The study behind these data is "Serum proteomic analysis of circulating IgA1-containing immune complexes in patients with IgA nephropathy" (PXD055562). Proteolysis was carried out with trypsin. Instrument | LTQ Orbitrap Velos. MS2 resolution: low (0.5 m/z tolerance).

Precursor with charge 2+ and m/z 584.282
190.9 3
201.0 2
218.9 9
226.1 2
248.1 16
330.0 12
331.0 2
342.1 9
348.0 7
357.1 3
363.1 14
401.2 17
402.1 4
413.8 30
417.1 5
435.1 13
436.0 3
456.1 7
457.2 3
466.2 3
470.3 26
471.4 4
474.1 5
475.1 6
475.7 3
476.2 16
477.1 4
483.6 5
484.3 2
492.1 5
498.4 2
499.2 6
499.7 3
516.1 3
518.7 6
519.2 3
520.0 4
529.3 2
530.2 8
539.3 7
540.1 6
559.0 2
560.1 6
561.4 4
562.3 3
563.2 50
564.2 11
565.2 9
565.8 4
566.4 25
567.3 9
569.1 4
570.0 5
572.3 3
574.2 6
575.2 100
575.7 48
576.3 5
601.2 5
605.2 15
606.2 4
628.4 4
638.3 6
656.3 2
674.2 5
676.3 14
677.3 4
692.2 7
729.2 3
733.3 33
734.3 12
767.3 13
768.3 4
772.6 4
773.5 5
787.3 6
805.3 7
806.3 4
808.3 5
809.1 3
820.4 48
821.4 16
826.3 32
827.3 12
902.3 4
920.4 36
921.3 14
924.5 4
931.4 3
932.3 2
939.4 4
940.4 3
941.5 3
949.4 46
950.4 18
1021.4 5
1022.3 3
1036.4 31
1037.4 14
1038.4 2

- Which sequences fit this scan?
  MSESGLSLDTK, 99%

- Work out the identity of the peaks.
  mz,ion
575.2,precursor-H2O^2
563.2,y5
820.4,y8
949.4,y9
920.4,b9
733.3,y7
1036.4,y10
950.4,y9 isotope
821.4,y8 isotope
248.1,y2
476.2,y4
605.2,b6
1037.4,y10 isotope
363.1,y3
921.3,b9 isotope
676.3,y6
435.1,b4
734.3,y7 isotope
330.0,b3-H2O
564.2,y5 isotope
218.9,b2
692.2,b7
348.0,b3
805.3,b8
787.3,b8-H2O
674.2,b7-H2O
492.1,b5
474.1,b5-H2O
1021.4,b10
417.1,b4-H2O
677.3,y6 isotope
902.3,b9-H2O
806.3,b8 isotope
606.2,b6 isotope
477.1,y4 isotope
436.0,b4 isotope
190.9,a2
931.4,y9-H2O
1022.3,b10 isotope
201.0,b2-H2O

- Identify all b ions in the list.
  b2, b3, b4, b5, b6, b7, b8, b9 and b10.

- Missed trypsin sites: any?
  No site was missed.

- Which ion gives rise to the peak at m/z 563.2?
  You are looking at y5 at m/z 563.2, which corresponds to the last 5 residues (SLDTK), charge 1+.

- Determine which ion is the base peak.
  The peak at m/z 575.2 belongs to precursor-H2O^2, i.e. the whole peptide after loss of water.